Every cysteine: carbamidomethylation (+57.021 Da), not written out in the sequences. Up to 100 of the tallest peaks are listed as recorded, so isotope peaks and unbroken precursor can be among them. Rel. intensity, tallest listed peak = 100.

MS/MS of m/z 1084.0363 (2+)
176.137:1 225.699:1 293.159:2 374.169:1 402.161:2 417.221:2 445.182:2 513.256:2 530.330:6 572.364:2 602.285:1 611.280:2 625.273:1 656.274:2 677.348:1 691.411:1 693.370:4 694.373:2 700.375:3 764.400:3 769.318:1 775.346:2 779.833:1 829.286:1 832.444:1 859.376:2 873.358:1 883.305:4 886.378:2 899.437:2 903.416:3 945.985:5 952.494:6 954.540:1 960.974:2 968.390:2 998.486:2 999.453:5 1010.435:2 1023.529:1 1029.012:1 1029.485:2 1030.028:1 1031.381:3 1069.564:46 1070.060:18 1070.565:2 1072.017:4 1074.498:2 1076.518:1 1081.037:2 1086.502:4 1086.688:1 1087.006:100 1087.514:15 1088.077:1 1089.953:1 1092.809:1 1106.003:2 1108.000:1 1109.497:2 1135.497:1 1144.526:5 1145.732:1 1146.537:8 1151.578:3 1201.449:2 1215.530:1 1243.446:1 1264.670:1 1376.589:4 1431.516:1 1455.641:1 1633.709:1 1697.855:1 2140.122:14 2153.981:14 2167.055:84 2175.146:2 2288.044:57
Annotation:
417.221 → y3 +QNR
693.370 → y5 +YL
764.400 → y6 +A
952.494 → y8 +TS
1023.529 → y9 +A
1151.578 → y10 +Q
1264.670 → y11 +L
775.346 → b7
903.416 → b8 +Q
1144.526 → b10 +LQ
886.378 → b8-NH3
998.486 → b9-H2O
999.453 → b9-NH3
2167.055 → precursor
694.373 → y5 iso1
Suggested sequence: TESITENQLQATSAYLQNR
Confidence: very likely
Other contenders: nothing close
Modified residues: none
Theoretical neutral mass: 2166.0553 Da
Precursor error: +1.3 ppm
Source protein: Cobalt-zinc-cadmium resistance protein CzcA (SAMN05444388_1253, A0A1M6Y2J2)
Location: 1349-1367
Peptide ends: one end was not made by the enzyme
Residues the ladder does not order: T1-N7, T12-S13, Y15-L16, Q17-R19

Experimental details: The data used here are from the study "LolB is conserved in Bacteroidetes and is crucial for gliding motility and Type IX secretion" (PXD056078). Taxon: Flavobacterium johnsoniae. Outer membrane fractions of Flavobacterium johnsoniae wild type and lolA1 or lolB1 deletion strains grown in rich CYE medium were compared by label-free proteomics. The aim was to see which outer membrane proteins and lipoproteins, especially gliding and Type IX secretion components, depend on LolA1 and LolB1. The protease here was trypsin. Spectrometer: timsTOF Pro.